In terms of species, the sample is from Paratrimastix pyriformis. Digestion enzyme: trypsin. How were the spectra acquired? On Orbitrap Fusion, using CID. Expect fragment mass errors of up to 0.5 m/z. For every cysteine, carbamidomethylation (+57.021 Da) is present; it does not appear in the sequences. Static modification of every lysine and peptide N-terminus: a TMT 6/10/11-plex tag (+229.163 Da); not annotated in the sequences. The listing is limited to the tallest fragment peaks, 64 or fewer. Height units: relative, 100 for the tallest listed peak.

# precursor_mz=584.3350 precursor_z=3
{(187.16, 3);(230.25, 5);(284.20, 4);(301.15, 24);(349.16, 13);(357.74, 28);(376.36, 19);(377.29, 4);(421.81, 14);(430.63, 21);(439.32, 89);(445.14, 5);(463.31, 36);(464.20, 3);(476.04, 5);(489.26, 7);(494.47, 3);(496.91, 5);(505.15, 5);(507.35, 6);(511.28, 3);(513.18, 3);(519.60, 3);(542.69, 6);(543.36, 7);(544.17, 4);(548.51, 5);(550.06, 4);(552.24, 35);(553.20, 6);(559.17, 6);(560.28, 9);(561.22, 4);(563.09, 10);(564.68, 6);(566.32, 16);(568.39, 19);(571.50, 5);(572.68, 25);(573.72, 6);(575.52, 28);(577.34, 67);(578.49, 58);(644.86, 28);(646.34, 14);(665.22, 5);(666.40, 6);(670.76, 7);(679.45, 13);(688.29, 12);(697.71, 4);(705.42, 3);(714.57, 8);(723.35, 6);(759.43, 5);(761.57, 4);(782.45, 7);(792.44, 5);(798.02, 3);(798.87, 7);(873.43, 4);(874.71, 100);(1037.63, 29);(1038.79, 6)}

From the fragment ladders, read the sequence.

The precursor, m/z 584.3350 with charge state 3+, has neutral mass 1749.983 Da.

In the y series, reading runs from the C-terminus and begins at water plus a proton (19.018):
y1 376.36: +357.34 = K(+229.16)
y2 463.31: +86.95 = S
y3 577.34: +114.03 = N
y4 714.57: +137.23 = H
From the final y ion to the whole peptide (MH+): 1036.42 = a gap of unknown composition

b series, N-terminal end first, starting from the mass of a proton (1.007):
b 575.52: +574.51 = a gap of unknown composition
b 646.34: +70.82 = A
b 759.43: +113.09 = L/I
b 874.71: +115.28 = D
b 1037.63: +162.92 = Y

What the steps support is (574.51 Da)ALDYHNSK; they leave the rest open. L is written for L/I.

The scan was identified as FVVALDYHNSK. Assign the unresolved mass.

574.51 Da is [+229.1629]-FVV, whose residues add up to 574.368.
The whole peptide comes to 1749.982 Da, against 1749.983 measured.

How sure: 0.99
Fragment matches: a1 (349.16), y4²⁺ (357.74), y1 (376.36), y5²⁺ (439.32), y2 (463.31), y2 13C (464.20), y6²⁺ (496.91), b7²⁺ (519.60), y3-NH3 (560.28), y3-NH3 13C (561.22), b3 (575.52), y3 (577.34), b9²⁺ (644.86), b4 (646.34), y10²⁺ or b10²⁺ (688.29), y4 (714.57), b5 (759.43), b6 (874.71), b7 (1037.63), b7 13C (1038.79)